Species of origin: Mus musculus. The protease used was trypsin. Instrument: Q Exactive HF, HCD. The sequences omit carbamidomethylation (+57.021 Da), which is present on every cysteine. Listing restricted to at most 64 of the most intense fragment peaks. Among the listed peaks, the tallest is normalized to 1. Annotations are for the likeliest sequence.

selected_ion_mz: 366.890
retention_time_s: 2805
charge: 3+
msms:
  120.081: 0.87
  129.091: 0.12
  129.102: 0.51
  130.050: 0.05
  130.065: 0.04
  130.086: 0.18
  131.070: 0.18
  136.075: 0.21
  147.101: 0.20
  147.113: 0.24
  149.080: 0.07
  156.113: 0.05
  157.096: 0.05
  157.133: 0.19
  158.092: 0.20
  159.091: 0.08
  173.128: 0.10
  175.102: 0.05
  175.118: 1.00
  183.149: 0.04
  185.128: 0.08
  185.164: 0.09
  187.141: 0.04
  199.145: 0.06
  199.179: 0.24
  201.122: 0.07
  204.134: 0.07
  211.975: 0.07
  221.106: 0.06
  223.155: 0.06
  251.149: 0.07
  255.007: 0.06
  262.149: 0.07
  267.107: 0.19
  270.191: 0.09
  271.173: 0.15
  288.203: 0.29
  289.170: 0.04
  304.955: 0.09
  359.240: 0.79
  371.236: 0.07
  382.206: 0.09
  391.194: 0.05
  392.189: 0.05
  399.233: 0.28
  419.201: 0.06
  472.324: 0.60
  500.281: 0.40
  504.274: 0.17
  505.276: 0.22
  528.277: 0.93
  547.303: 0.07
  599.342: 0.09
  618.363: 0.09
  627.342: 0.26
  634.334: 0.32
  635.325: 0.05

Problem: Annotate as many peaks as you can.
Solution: 175.118 is y1, 288.203 is y2, 359.240 is y3, 472.324 is y4, 270.191 is b2, 399.233 is b3, 528.277 is b4, 627.342 is b5, 158.092 is y1-NH3, 271.173 is y2-NH3, 382.206 is b3-NH3, 371.236 is a3, 500.281 is a4, 157.133 is int. LA-CO, 185.128 is int. LA

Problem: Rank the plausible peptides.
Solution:
  RLEEVLAIR, 99%

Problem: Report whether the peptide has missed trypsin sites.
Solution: 1 altogether: after R1.

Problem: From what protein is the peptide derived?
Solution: Cytoplasmic dynein 2 heavy chain 1 (Dync2h1, Q45VK7), residues 330 to 338.

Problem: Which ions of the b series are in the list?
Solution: b2, b3, b4 and b5.

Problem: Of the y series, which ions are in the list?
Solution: y1, y2, y3 and y4.